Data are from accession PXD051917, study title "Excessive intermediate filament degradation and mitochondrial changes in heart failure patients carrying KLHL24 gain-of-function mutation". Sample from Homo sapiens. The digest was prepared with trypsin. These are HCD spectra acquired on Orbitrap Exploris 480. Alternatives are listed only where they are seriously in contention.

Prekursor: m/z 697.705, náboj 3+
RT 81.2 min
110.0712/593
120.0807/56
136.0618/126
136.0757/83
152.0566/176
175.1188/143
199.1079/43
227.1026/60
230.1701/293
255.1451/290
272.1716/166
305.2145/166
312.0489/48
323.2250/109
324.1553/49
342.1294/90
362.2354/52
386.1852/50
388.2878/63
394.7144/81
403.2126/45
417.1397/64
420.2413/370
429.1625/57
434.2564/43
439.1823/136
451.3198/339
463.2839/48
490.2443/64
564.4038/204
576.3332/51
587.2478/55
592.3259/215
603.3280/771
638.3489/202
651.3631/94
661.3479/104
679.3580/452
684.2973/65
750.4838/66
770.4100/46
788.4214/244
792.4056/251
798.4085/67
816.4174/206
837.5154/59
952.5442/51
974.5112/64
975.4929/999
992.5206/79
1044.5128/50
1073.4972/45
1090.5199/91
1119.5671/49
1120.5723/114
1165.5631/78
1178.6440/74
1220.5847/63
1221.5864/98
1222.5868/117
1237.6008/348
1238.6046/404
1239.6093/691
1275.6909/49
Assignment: (tmtpro)-GTESHPPEDSWLK(tmtpro)
Confidence in the match: 99%
Chemical formula: C81[13C]14H145N19[15N]4O29
Organism: Homo sapiens
Measured neutral mass: 2090.093 Da
Residues the ladder does not order: P7-E8
Labelled peaks:
ion	m/z
imm(H)	110.0712
tag ion	305.2145
internal-PPE	324.1553
internal-PED	342.1294
b(1)	362.2354
internal-PEDS	429.1625
internal-PPED	439.1823
y(1)	451.3198
b(2)	463.2839
y(2)	564.4038
b(3)	592.3259
y(8) 2+	638.3489
a(4)	651.3631
b(4)-H2O	661.3479
b(4)	679.3580
y(3)	750.4838
a(5)	788.4214
b(5)-H2O	798.4085
b(5)	816.4174
y(4)	837.5154
y(5)	952.5442
b(7)-H2O	992.5206
y(7)	1178.6440
y(8)	1275.6909